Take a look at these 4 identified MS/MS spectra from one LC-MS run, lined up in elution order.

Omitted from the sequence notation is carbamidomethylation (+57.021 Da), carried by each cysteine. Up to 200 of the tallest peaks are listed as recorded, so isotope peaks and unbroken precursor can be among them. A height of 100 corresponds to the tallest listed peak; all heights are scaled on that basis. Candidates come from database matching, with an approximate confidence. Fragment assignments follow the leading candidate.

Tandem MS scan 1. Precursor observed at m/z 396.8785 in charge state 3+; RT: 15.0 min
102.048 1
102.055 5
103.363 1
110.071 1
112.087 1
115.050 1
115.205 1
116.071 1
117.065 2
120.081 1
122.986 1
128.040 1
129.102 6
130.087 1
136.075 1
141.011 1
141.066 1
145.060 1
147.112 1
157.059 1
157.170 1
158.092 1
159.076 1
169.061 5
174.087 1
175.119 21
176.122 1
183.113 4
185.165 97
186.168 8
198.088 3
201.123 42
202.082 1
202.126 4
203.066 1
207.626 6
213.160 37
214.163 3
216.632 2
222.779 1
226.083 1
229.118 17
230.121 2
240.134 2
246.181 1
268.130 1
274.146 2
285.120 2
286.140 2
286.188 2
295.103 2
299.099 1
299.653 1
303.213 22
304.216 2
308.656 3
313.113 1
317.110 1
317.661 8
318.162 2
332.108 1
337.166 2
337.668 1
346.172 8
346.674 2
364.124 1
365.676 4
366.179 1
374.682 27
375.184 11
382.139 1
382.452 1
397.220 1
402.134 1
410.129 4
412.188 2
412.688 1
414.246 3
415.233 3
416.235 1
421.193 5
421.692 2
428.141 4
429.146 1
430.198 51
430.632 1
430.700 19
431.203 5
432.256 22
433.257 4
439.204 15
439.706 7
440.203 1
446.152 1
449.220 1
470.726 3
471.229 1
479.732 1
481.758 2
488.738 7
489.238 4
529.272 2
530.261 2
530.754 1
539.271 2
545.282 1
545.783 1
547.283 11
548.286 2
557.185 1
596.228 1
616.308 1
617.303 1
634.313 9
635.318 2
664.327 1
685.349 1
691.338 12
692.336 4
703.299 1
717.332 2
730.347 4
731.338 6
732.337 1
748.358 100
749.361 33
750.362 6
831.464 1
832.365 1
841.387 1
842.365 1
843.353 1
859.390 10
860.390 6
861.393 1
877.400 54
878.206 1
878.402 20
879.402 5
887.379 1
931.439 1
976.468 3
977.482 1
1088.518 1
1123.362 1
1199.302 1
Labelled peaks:
175.119 → y1
303.213 → y2
432.256 → y3
216.632 → y3^2
547.283 → y4
274.146 → y4^2
634.313 → y5
317.661 → y5^2
691.338 → y6
346.172 → y6^2
748.358 → y7
374.682 → y7^2
877.400 → y8
439.204 → y8^2
976.468 → y9
488.738 → y9^2
545.282 → y10^2
213.160 → b2
158.092 → y1-NH3
286.188 → y2-NH3
414.246 → y3-H2O
415.233 → y3-NH3
207.626 → y3-H2O^2
529.272 → y4-H2O
530.261 → y4-NH3
616.308 → y5-H2O
308.656 → y5-H2O^2
337.166 → y6-H2O^2
730.347 → y7-H2O
731.338 → y7-NH3
365.676 → y7-H2O^2
859.390 → y8-H2O
430.198 → y8-H2O^2
479.732 → y9-H2O^2
185.165 → a2
115.050 → internal GG
117.065 → internal GS-CO
145.060 → internal GS
201.123 → internal VE-CO
202.082 → internal GGS
203.066 → internal SD
229.118 → internal VE
268.130 → internal VEG-H2O
286.140 → internal VEG
317.110 → internal GGSD
332.108 → internal SDE
102.055 → imm(E)
112.087 → imm(R-NH3)
176.122 → y1 M+1
186.168 → a2 M+1
202.126 → internal VE-CO M+1
214.163 → b2 M+1
230.121 → internal VE M+1
304.216 → y2 M+1
318.162 → y5^2 M+1
337.668 → y6-H2O^2 M+1
346.674 → y6^2 M+1
366.179 → y7-H2O^2 M+1
375.184 → y7^2 M+1
416.235 → y3-NH3 M+1
430.700 → y8-H2O^2 M+1
431.203 → y8-H2O^2 M+2
433.257 → y3 M+1
439.706 → y8^2 M+1
489.238 → y9^2 M+1
545.783 → y10^2 M+1
548.286 → y4 M+1
635.318 → y5 M+1
692.336 → y6 M+1
732.337 → y7-NH3 M+1
749.361 → y7 M+1
750.362 → y7 M+2
860.390 → y8-H2O M+1
861.393 → y8-H2O M+2
878.402 → y8 M+1
879.402 → y8 M+2
Top hit: VLVEGGSDEKR, almost certain, 99%
Calculated monoisotopic mass: 1187.6146 Da; Bonds covered: 10 of 10; Order not shown by the fragments: none

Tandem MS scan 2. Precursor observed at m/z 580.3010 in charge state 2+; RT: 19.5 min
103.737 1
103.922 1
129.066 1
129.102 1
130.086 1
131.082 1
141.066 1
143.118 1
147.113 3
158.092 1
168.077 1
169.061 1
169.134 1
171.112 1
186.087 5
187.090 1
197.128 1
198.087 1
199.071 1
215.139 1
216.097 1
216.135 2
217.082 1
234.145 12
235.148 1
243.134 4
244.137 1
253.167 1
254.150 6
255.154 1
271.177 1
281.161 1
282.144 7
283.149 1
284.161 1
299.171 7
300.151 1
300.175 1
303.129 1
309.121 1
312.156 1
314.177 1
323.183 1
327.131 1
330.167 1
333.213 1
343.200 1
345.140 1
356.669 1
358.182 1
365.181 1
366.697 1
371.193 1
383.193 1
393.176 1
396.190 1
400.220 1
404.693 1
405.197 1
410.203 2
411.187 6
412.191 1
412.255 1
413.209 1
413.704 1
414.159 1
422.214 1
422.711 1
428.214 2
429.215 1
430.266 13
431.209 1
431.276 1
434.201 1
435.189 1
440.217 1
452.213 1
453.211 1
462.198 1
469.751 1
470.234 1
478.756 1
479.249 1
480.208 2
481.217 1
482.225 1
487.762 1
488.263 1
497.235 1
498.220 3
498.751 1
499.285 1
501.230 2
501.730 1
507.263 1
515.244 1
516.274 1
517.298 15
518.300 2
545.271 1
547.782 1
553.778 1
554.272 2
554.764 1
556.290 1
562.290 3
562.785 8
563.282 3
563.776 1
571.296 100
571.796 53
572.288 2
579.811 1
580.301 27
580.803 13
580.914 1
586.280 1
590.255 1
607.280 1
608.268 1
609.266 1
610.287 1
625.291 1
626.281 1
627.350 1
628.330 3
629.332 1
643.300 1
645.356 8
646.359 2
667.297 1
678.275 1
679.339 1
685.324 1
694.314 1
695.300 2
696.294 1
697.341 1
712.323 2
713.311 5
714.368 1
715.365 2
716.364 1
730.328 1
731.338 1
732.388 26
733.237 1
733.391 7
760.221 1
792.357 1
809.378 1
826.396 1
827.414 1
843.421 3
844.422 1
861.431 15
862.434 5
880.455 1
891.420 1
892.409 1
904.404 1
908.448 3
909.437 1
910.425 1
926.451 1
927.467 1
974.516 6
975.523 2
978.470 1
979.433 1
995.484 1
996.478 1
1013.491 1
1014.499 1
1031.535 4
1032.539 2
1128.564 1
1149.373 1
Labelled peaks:
147.113 → y1
234.145 → y2
333.213 → y3
430.266 → y4
517.298 → y5
645.356 → y6
323.183 → y6^2
732.388 → y7
366.697 → y7^2
861.431 → y8
974.516 → y9
487.762 → y9^2
1031.535 → y10
516.274 → y10^2
186.087 → b2
299.171 → b3
428.214 → b4
515.244 → b5
643.300 → b6
926.451 → b9
1013.491 → b10
129.102 → y1-H2O
130.086 → y1-NH3
216.135 → y2-H2O
412.255 → y4-H2O
499.285 → y5-H2O
627.350 → y6-H2O
628.330 → y6-NH3
314.177 → y6-H2O^2
715.365 → y7-NH3
358.182 → y7-NH3^2
843.421 → y8-H2O
422.214 → y8-H2O^2
478.756 → y9-H2O^2
479.249 → y9-NH3^2
507.263 → y10-H2O^2
168.077 → b2-H2O
169.061 → b2-NH3
281.161 → b3-H2O
282.144 → b3-NH3
410.203 → b4-H2O
411.187 → b4-NH3
497.235 → b5-H2O
498.220 → b5-NH3
625.291 → b6-H2O
626.281 → b6-NH3
712.323 → b7-H2O
713.311 → b7-NH3
809.378 → b8-H2O
908.448 → b9-H2O
909.437 → b9-NH3
995.484 → b10-H2O
158.092 → a2
271.177 → a3
400.220 → a4
571.296 → precursor-H2O^2
580.301 → precursor^2
143.118 → internal GL-CO
169.134 → internal PV-CO
171.112 → internal GL
197.128 → internal PV
198.087 → internal SQ-H2O
199.071 → internal ES-H2O
215.139 → internal LE-CO
216.097 → internal SQ
217.082 → internal ES
243.134 → internal LE
284.161 → internal SPV
303.129 → internal SQS
312.156 → internal LES-H2O
327.131 → internal ESQ-H2O
330.167 → internal LES
345.140 → internal ESQ
371.193 → internal SPVS
187.090 → b2 M+1
235.148 → y2 M+1
244.137 → internal LE M+1
283.149 → b3-NH3 M+1
300.175 → b3 M+1
412.191 → b4-NH3 M+1
429.215 → b4 M+1
488.263 → y9^2 M+1
518.300 → y5 M+1
571.796 → precursor-H2O^2 M+1
580.803 → precursor^2 M+1
629.332 → y6-NH3 M+1
646.359 → y6 M+1
716.364 → y7-NH3 M+1
733.391 → y7 M+1
844.422 → y8-H2O M+1
862.434 → y8 M+1
975.523 → y9 M+1
1014.499 → b10 M+1
1032.539 → y10 M+1
Top hit: QGLESQSPVSK, almost certain, 99%
Calculated monoisotopic mass: 1158.5881 Da; Bonds covered: 10 of 10; Order not shown by the fragments: none

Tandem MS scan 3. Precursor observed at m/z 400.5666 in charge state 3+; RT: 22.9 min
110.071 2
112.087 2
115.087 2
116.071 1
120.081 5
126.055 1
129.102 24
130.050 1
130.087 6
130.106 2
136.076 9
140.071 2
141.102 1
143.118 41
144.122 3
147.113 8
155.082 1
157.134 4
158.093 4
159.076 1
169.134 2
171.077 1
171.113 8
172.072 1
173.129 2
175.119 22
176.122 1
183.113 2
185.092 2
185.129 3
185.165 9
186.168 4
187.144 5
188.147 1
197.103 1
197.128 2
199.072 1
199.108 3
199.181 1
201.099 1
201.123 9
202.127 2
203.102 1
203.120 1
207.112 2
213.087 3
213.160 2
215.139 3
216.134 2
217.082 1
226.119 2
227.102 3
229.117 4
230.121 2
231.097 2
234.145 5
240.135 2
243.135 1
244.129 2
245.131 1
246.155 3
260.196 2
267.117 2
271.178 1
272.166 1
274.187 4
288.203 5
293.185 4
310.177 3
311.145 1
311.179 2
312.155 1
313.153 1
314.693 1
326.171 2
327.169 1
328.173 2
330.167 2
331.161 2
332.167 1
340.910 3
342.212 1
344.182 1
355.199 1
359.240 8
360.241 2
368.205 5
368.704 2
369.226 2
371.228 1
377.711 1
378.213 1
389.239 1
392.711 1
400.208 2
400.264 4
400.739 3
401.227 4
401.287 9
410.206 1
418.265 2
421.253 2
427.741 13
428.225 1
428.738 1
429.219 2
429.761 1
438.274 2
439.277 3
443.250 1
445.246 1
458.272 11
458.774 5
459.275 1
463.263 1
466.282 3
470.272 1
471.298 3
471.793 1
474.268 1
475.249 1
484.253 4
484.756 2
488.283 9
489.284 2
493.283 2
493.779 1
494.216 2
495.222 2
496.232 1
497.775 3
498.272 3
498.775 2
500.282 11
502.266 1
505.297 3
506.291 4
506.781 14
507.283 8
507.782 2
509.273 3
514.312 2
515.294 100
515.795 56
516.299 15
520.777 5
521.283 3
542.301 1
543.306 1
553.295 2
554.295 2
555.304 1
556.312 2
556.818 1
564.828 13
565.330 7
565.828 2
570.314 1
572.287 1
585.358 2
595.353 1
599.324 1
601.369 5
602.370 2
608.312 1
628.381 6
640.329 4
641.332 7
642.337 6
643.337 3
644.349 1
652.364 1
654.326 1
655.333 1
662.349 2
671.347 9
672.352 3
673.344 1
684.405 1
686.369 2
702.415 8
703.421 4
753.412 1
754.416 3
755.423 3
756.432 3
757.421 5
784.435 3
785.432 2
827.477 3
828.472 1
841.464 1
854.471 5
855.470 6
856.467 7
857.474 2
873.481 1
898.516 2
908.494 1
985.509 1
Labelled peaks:
175.119 → y1
246.155 → y2
359.240 → y3
488.283 → y4
601.369 → y5
702.415 → y6
429.761 → y7^2
458.272 → y8^2
515.294 → y9^2
564.828 → y10^2
171.113 → b2
599.324 → b6
158.093 → y1-NH3
342.212 → y3-NH3
470.272 → y4-H2O
684.405 → y6-H2O
421.253 → y7-NH3^2
898.516 → y8-NH3
506.291 → y9-H2O^2
506.781 → y9-NH3^2
556.312 → y10-NH3^2
143.118 → a2
157.134 → internal LA-CO
172.072 → internal NG
185.129 → internal LA
187.144 → internal TI-CO
197.128 → internal TI-H2O
215.139 → internal TI
243.135 → internal IE
326.171 → internal TIE-H2O
328.173 → internal NGR
344.182 → internal TIE
429.219 → internal NGRT
500.282 → internal RTIE
112.087 → imm(R-NH3)
144.122 → a2 M+1
176.122 → y1 M+1
188.147 → internal TI-CO M+1
360.241 → y3 M+1
458.774 → y8^2 M+1
459.275 → y8^2 M+2
489.284 → y4 M+1
507.283 → y9-NH3^2 M+1
507.782 → y9-NH3^2 M+2
515.795 → y9^2 M+1
516.299 → y9^2 M+2
556.818 → y10-NH3^2 M+1
565.330 → y10^2 M+1
565.828 → y10^2 M+2
602.370 → y5 M+1
703.421 → y6 M+1
Top hit: AVNGRTIELAR, almost certain, 99%
Calculated monoisotopic mass: 1198.6782 Da; Bonds covered: 10 of 10; Order not shown by the fragments: none

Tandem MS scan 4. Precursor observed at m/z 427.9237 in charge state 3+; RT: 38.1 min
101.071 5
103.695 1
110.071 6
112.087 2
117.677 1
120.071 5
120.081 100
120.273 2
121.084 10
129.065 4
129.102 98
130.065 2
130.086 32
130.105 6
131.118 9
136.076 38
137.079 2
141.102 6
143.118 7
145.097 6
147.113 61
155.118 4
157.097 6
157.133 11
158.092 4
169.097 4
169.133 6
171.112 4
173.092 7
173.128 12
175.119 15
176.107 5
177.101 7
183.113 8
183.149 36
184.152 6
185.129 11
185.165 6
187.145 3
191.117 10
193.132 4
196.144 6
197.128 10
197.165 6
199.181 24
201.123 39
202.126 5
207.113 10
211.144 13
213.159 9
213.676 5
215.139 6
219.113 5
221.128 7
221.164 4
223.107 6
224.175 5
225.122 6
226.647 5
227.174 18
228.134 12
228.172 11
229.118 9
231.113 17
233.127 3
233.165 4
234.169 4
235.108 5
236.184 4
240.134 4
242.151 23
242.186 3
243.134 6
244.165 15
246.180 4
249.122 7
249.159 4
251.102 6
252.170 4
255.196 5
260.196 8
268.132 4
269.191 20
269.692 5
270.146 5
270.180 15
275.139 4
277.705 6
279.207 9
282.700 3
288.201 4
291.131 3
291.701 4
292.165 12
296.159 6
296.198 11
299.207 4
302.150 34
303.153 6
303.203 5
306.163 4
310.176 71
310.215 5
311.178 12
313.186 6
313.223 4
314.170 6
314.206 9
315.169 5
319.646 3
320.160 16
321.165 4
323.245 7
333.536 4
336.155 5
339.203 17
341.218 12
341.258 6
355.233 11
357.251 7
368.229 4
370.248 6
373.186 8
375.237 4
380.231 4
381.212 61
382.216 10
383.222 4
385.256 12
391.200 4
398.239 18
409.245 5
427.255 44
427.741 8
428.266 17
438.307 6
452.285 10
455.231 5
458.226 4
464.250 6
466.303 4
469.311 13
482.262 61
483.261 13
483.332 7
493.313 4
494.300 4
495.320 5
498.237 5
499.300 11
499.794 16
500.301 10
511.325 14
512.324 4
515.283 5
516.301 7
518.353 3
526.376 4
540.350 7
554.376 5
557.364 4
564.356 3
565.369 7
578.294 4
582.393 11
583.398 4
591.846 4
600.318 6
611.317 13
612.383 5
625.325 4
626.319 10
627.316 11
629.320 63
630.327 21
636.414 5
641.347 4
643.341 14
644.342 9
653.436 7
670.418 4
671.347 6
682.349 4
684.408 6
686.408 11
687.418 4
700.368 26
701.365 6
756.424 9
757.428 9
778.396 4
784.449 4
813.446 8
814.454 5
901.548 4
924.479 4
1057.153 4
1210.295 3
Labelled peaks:
147.113 → y1
310.176 → y2
381.212 → y3
482.262 → y4
629.320 → y5
315.169 → y5^2
700.368 → y6
813.446 → y7
591.846 → y10^2
228.172 → b2
341.258 → b3
469.311 → b4
582.393 → b5
291.701 → b5^2
653.436 → b6
901.548 → b8
129.102 → y1-H2O
130.086 → y1-NH3
292.165 → y2-H2O
464.250 → y4-H2O
611.317 → y5-H2O
306.163 → y5-H2O^2
682.349 → y6-H2O
924.479 → y8-NH3
211.144 → b2-NH3
323.245 → b3-H2O
452.285 → b4-NH3
226.647 → b4-NH3^2
565.369 → b5-NH3
282.700 → b5-H2O^2
636.414 → b6-NH3
145.097 → internal TA-CO
157.133 → internal LA-CO
173.092 → internal TA
185.129 → internal LA
191.117 → internal AF-CO
207.113 → internal AY-CO
219.113 → internal AF
221.128 → internal FT-CO
231.113 → internal FT-H2O
235.108 → internal AY
242.151 → internal LQ
242.186 → internal KL
249.122 → internal FT
302.150 → internal AFT-H2O
313.186 → internal QLA
320.160 → internal AFT
336.155 → internal TAY
355.233 → internal LQL
370.248 → internal KLQ
391.200 → internal AFTA
483.332 → internal KLQL
101.071 → imm(Q)
120.081 → imm(F)
136.076 → imm(Y)
121.084 → imm(F) M+1
130.105 → y1-H2O M+1
137.079 → imm(Y) M+1
303.153 → internal AFT-H2O M+1
311.178 → y2 M+1
321.165 → internal AFT M+1
382.216 → y3 M+1
383.222 → y3 M+2
483.261 → y4 M+1
583.398 → b5 M+1
630.327 → y5 M+1
701.365 → y6 M+1
814.454 → y7 M+1
Top hit: VKLQLAFTAYK, almost certain, 99%
Calculated monoisotopic mass: 1280.7493 Da; Bonds covered: 10 of 10; Order not shown by the fragments: none
Likely co-fragmented peptide: KGEWVALNPLR (3+, m/z 428.25): y1 175.119, y2 288.201, y3 385.256, y4 499.300, y5 612.383, b6 671.347

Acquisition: Dissociation method: HCD. Origin: chemical peptide synthesis.